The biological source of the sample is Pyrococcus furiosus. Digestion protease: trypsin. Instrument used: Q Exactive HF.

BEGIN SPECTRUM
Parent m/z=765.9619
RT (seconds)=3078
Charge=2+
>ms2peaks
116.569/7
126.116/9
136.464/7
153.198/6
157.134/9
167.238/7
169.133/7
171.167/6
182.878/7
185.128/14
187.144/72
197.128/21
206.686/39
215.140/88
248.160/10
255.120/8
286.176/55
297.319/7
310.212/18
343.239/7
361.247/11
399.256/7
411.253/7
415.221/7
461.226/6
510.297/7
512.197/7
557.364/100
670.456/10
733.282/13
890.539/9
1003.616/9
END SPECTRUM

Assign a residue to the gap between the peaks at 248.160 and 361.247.
They sit 113.087 apart, and that matches leucine or isoleucine (L/I) (residue mass 113.084).

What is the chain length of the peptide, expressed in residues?
It contains 14 residues.

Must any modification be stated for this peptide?
The answer is no.

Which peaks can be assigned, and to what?
248.160 (y2 +TK) | 361.247 (y3 +L) | 557.364 (y5 +PV) | 670.456 (y6 +I) | 890.539 (y8 +GY) | 1003.616 (y9 +L) | 215.140 (b2 +TL) | 286.176 (b3 +A) | 399.256 (b4 +L) | 343.239 (y3-H2O) | 197.128 (b2-H2O) | 510.297 (b5-H2O) | 187.144 (a2) | 157.134 (int(LA-CO)) | 185.128 (int(LA)) | 310.212 (int(IPV))

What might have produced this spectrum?
* TLALELGYIPVLTK (0.99)

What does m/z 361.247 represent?
m/z 361.247, ion y3, the last 3 residues (LTK), charge 1+.

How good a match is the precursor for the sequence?
We calculate m/z 765.9607, so the error is +1.5 ppm.

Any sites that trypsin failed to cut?
None.

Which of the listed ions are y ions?
y2, y3, y5, y6, y8 and y9.